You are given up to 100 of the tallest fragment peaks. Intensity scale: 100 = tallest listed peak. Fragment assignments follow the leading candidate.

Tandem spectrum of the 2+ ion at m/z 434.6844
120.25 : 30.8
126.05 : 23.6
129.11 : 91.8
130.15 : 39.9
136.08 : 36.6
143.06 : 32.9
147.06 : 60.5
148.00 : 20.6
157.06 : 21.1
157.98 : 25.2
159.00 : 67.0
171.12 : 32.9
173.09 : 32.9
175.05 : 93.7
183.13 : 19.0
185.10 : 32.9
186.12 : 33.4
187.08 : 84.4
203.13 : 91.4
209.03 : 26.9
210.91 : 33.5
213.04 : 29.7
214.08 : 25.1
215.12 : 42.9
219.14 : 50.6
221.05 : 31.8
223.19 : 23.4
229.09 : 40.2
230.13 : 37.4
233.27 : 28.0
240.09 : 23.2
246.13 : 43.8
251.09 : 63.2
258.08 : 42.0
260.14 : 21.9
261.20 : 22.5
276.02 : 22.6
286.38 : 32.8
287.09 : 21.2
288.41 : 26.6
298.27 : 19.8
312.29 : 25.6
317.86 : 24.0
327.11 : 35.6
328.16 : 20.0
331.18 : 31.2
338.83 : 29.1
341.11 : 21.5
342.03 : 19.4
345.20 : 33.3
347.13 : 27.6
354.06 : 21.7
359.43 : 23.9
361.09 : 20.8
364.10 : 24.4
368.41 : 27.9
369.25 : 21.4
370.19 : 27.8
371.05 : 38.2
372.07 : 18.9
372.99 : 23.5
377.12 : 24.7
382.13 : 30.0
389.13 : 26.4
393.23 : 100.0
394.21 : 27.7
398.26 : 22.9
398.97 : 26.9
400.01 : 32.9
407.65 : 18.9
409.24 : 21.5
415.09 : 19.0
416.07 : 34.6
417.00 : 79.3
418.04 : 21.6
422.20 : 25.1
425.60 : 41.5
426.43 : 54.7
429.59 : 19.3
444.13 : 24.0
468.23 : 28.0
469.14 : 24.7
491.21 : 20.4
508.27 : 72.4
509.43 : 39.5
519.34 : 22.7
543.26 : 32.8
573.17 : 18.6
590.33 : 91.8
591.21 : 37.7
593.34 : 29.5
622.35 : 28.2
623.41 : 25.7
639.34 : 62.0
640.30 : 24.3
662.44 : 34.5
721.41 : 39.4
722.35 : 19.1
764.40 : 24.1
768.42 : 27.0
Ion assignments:
* 175.05 = y1 +R
* 246.13 = y2 +A
* 393.23 = y3 +F
* 508.27 = y4 +D
* 639.34 = y5 +M
* 361.09 = b3 +NDM
* 491.21 = y4-17
* 213.04 = b2-17
* 425.60 = precursor-18^2+
* 394.21 = y3 isotope
* 640.30 = y5 isotope
Candidate sequences: {"NDMDFAR": "95%"}
Elemental formula: C35H53N11O13S
Cleavages seen: 5 of 6
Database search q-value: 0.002
Stretches of unproven order: N1-D2

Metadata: Digestion of the proteins employed trypsin. Spectra were acquired by HCD fragmentation; the instrument was Orbitrap Fusion. Fragment tolerance: 0.5 m/z.